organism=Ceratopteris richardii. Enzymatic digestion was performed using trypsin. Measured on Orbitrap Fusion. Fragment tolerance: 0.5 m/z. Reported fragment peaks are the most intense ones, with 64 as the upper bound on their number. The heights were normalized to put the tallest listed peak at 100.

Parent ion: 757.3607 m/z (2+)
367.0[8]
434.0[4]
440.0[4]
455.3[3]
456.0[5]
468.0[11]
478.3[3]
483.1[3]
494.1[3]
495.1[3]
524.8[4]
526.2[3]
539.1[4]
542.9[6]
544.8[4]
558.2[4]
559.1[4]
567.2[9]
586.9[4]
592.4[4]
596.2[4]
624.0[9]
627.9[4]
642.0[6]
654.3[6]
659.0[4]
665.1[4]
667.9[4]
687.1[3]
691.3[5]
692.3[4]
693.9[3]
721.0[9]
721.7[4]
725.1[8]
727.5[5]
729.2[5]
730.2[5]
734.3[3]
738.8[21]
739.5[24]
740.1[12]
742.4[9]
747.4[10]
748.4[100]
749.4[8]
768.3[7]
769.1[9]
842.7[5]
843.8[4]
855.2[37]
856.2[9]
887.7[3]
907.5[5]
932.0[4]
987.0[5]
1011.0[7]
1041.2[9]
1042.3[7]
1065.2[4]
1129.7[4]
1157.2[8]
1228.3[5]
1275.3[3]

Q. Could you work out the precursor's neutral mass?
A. M = (m/z − 1.00728) × 2 = 1512.707 Da.

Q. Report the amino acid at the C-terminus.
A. The residue is lysine (K).

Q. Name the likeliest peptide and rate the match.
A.
1) QGTADSVSNSVTYGK	confident

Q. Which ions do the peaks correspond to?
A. 748.4: prec-H2O²⁺, 855.2: y8, 468.0: y4, 856.2: y8 iso1, 1041.2: y10, 567.2: y5, 367.0: y3, 768.3: y7, 1042.3: y10 iso1, 642.0: b7-NH3, 542.9: b6-NH3, 654.3: y6, 456.0: b5-NH3, 729.2: b8-NH3, 659.0: b7

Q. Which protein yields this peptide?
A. non-specific serine/threonine protein kinase (KP509_16G069400, A0A8T2T3B7), residues 268 to 282.

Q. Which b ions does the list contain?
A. b7.

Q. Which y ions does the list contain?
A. y3, y4, y5, y6, y7, y8 and y10.

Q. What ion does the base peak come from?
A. The signal at m/z 748.4 corresponds to prec-H2O²⁺, namely the whole peptide after loss of water.